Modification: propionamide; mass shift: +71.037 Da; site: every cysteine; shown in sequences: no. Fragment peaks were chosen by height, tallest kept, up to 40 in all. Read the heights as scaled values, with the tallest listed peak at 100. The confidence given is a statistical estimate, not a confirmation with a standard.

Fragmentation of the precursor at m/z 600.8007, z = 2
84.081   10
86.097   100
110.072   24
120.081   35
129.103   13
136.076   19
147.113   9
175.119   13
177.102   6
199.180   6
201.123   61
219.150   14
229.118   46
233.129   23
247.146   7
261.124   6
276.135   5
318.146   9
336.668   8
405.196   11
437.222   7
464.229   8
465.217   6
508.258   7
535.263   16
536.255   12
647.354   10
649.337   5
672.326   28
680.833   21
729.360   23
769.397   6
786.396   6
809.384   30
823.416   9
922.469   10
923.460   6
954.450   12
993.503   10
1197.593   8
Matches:
1. VFMNCAGFLK | 90%
PTMs: only the fixed ones | Molecular formula: C55H85N13O13S2 | Calculated mass: 1199.5831 Da | Mass error: +3.1 ppm | Share of listed intensity explained: 32% | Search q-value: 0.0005 | Protein: Transcription elongation factor SPT6 (SUPT6H, Q7KZ85) | Protein positions: 1027-1036 | Protein's organism: Homo sapiens | Neutral mass: 1199.587 Da
Annotation: y1+ = 147.113, y7+ = 823.416, y8+ = 954.450, b2+ = 247.146, y1-H2O+ = 129.103, a2+ = 219.150, AGF internal = 276.135, Imm-K-NH3 = 84.081, Imm-L/I = 86.097, Imm-F = 120.081

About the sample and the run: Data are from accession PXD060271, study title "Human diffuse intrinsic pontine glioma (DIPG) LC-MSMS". Source species: Homo sapiens. Digest: trypsin. The peptide ions were fragmented by HCD; the mass spectrometer was Q Exactive HF.